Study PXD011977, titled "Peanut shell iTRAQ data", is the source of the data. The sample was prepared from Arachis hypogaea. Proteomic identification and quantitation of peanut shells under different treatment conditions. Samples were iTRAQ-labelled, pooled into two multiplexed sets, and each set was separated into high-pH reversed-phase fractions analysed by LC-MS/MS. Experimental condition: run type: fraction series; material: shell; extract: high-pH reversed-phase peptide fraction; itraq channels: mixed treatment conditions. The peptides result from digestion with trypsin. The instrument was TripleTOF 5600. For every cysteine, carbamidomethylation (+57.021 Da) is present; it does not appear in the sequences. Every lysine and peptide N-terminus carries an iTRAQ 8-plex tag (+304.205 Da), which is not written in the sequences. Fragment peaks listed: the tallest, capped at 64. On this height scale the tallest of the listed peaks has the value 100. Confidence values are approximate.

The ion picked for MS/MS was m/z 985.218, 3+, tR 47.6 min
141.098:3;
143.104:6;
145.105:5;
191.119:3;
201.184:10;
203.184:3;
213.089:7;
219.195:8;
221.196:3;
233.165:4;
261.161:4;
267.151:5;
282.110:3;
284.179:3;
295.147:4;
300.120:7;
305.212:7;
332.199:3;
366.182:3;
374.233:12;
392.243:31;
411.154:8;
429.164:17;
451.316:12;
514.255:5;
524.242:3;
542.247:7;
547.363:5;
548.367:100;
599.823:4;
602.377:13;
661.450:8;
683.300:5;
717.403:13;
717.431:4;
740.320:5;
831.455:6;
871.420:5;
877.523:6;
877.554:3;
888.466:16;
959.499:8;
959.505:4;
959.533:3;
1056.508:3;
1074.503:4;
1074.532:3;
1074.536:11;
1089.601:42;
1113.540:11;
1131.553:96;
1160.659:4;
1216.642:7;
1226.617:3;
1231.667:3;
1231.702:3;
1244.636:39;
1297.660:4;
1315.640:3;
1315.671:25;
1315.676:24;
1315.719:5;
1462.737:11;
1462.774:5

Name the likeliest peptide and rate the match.
SPIDNGADGIAFFIAAPDSEIPK - high, 99%

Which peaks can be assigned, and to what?
m/z 548.367: y2
m/z 1131.553: b9
m/z 1089.601: y7
m/z 1244.636: b10
m/z 392.243: b1
m/z 1315.676: b11
m/z 888.466: b6
m/z 717.403: b4
m/z 602.377: b3
m/z 451.316: y1
m/z 1074.536: b8
m/z 1113.540: b9-H2O
m/z 1462.737: b12
m/z 661.450: y3
m/z 1216.642: a10
m/z 305.212: tag ion
m/z 831.455: b5
m/z 877.523: y5
m/z 959.505: b7
m/z 1297.660: b11-H2O
m/z 1231.667: y9
m/z 1226.617: b10-H2O

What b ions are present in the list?
b1, b3, b4, b5, b6, b7, b8, b9, b10, b11 and b12.

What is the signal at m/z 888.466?
m/z 888.466 represents b6, namely the first 6 residues (SPIDNG), charge 1+.

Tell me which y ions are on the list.
y1, y2, y3, y5, y7 and y9.

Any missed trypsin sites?
No.